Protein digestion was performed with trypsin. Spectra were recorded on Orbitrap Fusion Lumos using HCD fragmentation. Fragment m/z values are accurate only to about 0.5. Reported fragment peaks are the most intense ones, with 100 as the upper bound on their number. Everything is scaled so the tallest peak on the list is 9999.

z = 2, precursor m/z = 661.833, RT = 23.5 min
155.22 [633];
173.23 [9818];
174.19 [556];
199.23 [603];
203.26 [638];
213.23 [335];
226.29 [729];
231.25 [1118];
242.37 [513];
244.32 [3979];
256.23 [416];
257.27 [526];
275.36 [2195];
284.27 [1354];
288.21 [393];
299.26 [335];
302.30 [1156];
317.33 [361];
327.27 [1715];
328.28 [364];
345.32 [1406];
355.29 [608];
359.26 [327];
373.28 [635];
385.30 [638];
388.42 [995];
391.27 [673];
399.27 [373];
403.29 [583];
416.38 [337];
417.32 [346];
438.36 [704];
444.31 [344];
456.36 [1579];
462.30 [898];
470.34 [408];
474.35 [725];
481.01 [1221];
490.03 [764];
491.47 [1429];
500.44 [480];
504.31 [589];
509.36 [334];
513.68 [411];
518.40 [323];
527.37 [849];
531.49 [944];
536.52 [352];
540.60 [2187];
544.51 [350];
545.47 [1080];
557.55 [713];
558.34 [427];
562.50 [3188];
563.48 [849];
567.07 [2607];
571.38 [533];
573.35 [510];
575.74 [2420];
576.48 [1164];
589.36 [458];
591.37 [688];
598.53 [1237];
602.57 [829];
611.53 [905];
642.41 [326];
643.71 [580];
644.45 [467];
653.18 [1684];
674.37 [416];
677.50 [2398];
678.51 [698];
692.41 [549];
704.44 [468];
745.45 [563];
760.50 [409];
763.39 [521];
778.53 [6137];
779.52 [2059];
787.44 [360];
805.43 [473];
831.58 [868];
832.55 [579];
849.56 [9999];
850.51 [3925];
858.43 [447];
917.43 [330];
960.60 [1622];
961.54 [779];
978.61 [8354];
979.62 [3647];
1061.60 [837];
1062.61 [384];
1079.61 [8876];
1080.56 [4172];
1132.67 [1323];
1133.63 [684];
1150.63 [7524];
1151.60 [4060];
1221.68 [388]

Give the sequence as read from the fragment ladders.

The precursor m/z of 661.833 at charge 2+ translates to a neutral mass of 1321.651 Da.

We read the y series from the C-terminus, starting from water plus a proton (19.018):
y2 275.36: +256.34 = tentatively K/Q + K/Q
y3 388.42: +113.06 = L/I
y4 491.47: +103.05 = C
y5 562.50: +71.03 = A
y6 677.50: +115.00 = D
y7 778.53: +101.03 = T
y8 849.56: +71.03 = A
y9 978.61: +129.05 = E
y10 1079.61: +101.00 = T
y11 1150.63: +71.02 = A
y12 1221.68: +71.05 = A
Gap between the last y ion and the whole peptide (MH+): 100.98 = T

Series: b; read from: N-terminus; start: a proton (1.007):
b2 173.23: +172.22 = a gap (could be A + T, or D + G, in either order)
b3 244.32: +71.09 = A
b4 345.32: +101.00 = T

What the steps support is TAATEATDACL<256.34>; they leave the rest open. L = Leu or Ile.

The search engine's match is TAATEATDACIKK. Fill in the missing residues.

256.34: KK, 256.190 by calculation
Peptide mass: 1321.655 Da (calculated).

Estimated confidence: confident, 99%
Annotated peaks:
155.22 → b2-H2O
173.23 → b2
226.29 → b3-H2O
244.32 → b3
275.36 → y2
317.33 → a4
327.27 → b4-H2O
345.32 → b4
388.42 → y3
456.36 → b5-H2O
481.01 → y9-H2O++
491.47 → y4
527.37 → b6-H2O
531.49 → y10-H2O++
540.60 → y10++
544.51 → y5-H2O
545.47 → b6 or y5-NH3
562.50 → y5
563.48 → y5 iso1
567.07 → y11-H2O++
602.57 → y12-H2O++
611.53 → y12++
653.18 → prec-H2O++
677.50 → y6
678.51 → y6 iso1
760.50 → y7-H2O
778.53 → y7
779.52 → y7 iso1
831.58 → y8-H2O
849.56 → y8
850.51 → y8 iso1
917.43 → b10-H2O
960.60 → y9-H2O
978.61 → y9
979.62 → y9 iso1
1061.60 → y10-H2O
1079.61 → y10
1080.56 → y10 iso1
1132.67 → y11-H2O
1150.63 → y11
1151.60 → y11 iso1
1221.68 → y12